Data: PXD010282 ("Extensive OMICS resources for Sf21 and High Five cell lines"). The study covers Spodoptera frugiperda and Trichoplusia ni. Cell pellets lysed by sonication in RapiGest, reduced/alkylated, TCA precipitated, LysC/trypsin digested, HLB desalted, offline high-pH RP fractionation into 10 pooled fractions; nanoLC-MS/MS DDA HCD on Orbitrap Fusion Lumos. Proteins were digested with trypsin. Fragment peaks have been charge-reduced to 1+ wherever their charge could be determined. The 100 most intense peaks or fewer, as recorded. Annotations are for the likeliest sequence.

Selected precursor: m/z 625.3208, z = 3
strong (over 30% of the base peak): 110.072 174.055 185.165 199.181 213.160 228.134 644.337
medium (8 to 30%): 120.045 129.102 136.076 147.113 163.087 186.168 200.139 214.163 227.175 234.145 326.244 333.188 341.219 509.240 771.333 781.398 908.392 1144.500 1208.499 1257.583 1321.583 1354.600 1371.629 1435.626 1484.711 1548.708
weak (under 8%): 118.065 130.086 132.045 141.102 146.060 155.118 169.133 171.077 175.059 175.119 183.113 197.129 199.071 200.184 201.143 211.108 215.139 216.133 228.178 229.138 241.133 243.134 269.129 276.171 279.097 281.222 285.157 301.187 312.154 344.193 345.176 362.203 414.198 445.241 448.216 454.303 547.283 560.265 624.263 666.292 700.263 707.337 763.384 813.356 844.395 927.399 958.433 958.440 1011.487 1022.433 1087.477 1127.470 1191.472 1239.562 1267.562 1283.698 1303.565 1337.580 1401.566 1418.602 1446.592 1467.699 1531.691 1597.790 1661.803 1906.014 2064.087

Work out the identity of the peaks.
110.072 H immonium, 129.102 y1-H2O, 130.086 y1-NH3, 147.113 y1, 185.165 a2, 186.168 a2 iso1, 199.181 internal LI-CO, 200.139 internal IN-CO, 200.184 internal LI-CO iso1, 201.143 internal IN-CO iso1, 213.160 b2, 214.163 b2 iso1, 216.133 y2-H2O, 227.175 internal LI, 228.134 internal IN, 228.178 internal LI iso1, 229.138 internal IN iso1, 234.145 y2, 285.157 internal NLG, 326.244 b3, 341.219 internal IIN, 344.193 y3-H2O, 345.176 y3-NH3, 362.203 y3, 414.198 internal NLGE, 445.241 y4-CH4SO, 454.303 internal LIIN, 509.240 y4, 560.265 y5-CH4SO, 707.337 y6-CH4SO, 771.333 y6, 844.395 y7-CH4SO, 908.392 y7, 958.440 y8-CH4SO, 1022.433 y8, 1087.477 y9-CH4SO, 1144.500 y10-CH4SO, 1191.472 y10-NH3, 1208.499 y10, 1257.583 y11-CH4SO, 1303.565 y11-H2O, 1321.583 y11, 1371.629 y12-CH4SO, 1418.602 y12-NH3, 1435.626 y12, 1484.711 y13-CH4SO, 1531.691 y13-NH3, 1548.708 y13, 1597.790 y14-CH4SO, 1661.803 y14

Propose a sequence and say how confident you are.
VLIINLGENHFDM[Oxidation]QSK 0.99

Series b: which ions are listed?
b2 and b3.

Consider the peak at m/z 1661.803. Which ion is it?
At m/z 1661.803: y14, corresponding to the last 14 residues (IINLGENHFDMQSK), charge 1+.

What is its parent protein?
Phosphotransferase (LOC118276330, A0A9R0EDS2, Spodoptera frugiperda), residues 80 to 95.

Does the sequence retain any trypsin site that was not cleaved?
None were missed.